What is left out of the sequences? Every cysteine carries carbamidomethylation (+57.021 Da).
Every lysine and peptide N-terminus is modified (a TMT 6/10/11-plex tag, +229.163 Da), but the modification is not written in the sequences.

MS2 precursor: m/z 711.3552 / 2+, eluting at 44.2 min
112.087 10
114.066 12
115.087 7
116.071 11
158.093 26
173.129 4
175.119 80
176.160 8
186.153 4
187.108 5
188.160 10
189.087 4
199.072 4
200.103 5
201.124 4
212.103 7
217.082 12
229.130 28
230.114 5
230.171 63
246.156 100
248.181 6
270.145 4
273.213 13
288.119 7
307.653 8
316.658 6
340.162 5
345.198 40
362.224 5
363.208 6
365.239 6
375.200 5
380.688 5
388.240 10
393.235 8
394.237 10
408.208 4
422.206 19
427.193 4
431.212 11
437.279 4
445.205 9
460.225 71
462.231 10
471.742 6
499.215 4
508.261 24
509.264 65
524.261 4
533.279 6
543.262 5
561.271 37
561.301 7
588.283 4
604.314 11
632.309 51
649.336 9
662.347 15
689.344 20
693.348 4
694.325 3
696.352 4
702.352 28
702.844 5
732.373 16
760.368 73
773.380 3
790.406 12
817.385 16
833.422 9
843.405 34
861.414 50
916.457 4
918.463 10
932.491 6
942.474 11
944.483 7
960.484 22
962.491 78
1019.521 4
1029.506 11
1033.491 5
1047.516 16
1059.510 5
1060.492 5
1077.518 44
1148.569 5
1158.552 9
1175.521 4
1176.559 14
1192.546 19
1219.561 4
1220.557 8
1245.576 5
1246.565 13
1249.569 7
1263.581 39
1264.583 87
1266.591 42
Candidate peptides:
1) DDTAQTVSEAR: 99%
Mods: only the fixed ones
Molecular formula: C54[13C]4H97N16[15N]O24
Calculated mass: 1420.6997 Da
Precursor error: -2.7 ppm
Share of listed intensity explained: 65%
Protein match: Plasma membrane ATPase 1 (PMA1, P05030)
Protein positions: 538-548
Precursor neutral mass: 1420.696 Da
Order not shown by the fragments: none
Matched peaks:
246.16 → y2
175.12 → y1
962.49 → y9
760.37 → b5
460.23 → b2
230.17 → tag ion
632.31 → b4
861.41 → b6
1077.52 → y10
345.20 → b1
561.27 → b3
843.41 → b6-H2O
702.35 → prec-H2O 2+
229.13 → y2-NH3
158.09 → y1-NH3
960.48 → b7
1047.52 → b8
732.37 → a5
662.35 → y6
1176.56 → b9
790.41 → y7
217.08 → internal-DT
1029.51 → b8-H2O
604.31 → a4
942.47 → b7-H2O
112.09 → imm. R-NH3
462.23 → y4
833.42 → a6
1158.55 → b9-H2O
445.21 → y4-NH3
561.30 → y5
944.48 → y9-H2O
288.12 → internal-DTA
212.10 → internal-QT-H2O
932.49 → a7
533.28 → a3
1060.49 → y10-NH3
375.20 → y3
543.26 → b3-H2O
187.11 → internal-VS
1148.57 → a9
230.11 → internal-QT
1059.51 → y10-H2O
702.84 → prec-NH3 2+
200.10 → internal-AQ
189.09 → internal-DT-CO
173.13 → internal-TV-CO
201.12 → internal-TV
199.07 → internal-DT-H2O
1019.52 → a8
773.38 → y7-NH3

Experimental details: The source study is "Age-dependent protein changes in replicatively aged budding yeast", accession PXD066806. organism=Saccharomyces cerevisiae. Recorded for this sample: strain: BY4743 (diploid); material: isolated nuclei. Proteins were subjected to digestion with trypsin. Instrument: Q Exactive.